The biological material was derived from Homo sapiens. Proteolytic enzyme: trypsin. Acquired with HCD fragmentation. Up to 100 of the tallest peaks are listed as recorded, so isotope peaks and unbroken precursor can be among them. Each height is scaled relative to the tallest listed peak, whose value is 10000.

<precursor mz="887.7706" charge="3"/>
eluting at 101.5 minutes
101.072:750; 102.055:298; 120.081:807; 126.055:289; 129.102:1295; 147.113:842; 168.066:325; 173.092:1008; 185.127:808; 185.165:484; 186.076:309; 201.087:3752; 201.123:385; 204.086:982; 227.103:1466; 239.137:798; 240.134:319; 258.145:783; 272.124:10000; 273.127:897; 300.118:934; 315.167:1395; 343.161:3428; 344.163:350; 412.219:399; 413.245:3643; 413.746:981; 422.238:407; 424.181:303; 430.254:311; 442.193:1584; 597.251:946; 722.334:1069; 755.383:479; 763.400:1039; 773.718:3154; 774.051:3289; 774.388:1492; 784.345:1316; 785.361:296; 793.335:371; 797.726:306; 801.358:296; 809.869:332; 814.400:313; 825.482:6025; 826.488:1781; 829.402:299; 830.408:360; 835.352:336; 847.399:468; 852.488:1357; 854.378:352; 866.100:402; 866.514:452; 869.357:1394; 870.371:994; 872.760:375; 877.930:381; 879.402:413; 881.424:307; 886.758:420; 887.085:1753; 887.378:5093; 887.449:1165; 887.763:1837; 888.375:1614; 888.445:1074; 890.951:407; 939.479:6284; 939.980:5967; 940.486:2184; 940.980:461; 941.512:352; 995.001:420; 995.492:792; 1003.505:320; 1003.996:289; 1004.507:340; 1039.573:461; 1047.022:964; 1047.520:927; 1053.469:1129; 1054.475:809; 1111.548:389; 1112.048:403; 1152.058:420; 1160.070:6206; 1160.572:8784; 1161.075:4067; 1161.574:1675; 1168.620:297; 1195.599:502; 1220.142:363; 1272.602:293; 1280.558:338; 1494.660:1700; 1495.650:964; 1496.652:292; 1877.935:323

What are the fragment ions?
* 101.072 = immonium Q
* 102.055 = immonium E
* 129.102 = y1-H2O
* 147.113 = y1
* 173.092 = a2
* 201.087 = b2
* 227.103 = internal PE
* 240.134 = internal AAP
* 258.145 = y5-NH3 2+
* 272.124 = b3
* 273.127 = b3 isotope
* 315.167 = a4
* 343.161 = b4
* 344.163 = b4 isotope
* 413.245 = y8 2+
* 413.746 = y8 2+ isotope
* 442.193 = internal PESQ
* 597.251 = internal PPASED
* 784.345 = b8
* 825.482 = y8
* 826.488 = y8 isotope
* 887.763 = precursor 3+
* 890.951 = y17 2+
* 939.479 = y18 2+
* 939.980 = y18 2+ isotope
* 940.486 = y18 2+ 2nd isotope
* 940.980 = y18 2+ 3rd isotope
* 995.001 = y19-NH3 2+
* 1003.505 = y19 2+
* 1039.573 = y10
* 1047.022 = y20 2+
* 1047.520 = y20 2+ isotope
* 1111.548 = y21 2+
* 1112.048 = y21 2+ isotope
* 1160.070 = y22 2+
* 1160.572 = y22 2+ isotope
* 1161.075 = y22 2+ 2nd isotope
* 1161.574 = y22 2+ 3rd isotope
* 1168.620 = y11
* 1195.599 = y23 2+
* 1877.935 = y18

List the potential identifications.
AEAAPESQPPASEDLEVDPPVAAKDK
Estimated confidence: very high, 99%
Competing matches: n/a

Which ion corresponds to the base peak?
Ion: b3. m/z: 272.124. Corresponds to the first 3 residues (AEA), charge 1+.

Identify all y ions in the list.
y1, y8, y10, y11, y17, y18, y19, y20, y21, y22 and y23.

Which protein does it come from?
Msx2-interacting protein (SPEN, Q96T58), residues 1791 to 1816.

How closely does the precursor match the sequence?
theoretical_mz=887.7678; error=+3.1 ppm.